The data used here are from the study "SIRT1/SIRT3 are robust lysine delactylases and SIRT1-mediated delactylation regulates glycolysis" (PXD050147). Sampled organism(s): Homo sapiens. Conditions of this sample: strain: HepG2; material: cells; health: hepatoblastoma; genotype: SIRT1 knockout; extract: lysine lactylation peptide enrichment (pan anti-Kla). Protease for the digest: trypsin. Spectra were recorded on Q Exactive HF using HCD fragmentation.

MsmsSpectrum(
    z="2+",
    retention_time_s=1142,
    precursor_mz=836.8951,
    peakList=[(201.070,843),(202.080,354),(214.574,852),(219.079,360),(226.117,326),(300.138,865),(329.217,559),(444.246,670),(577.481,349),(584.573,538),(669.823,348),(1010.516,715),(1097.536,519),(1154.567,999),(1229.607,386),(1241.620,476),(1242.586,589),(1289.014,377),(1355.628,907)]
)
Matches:
#1 MSVNSGSSSSK(lac)TSSVR - 0.35
Interpreted peaks:
- 201.070: b2-H2O
- 202.080: int NS
- 219.079: b2
- 300.138: b3-H2O
- 669.823: y13-NH3++
- 1010.516: y9
- 1097.536: y10
- 1154.567: y11
- 1241.620: y12
- 1355.628: y13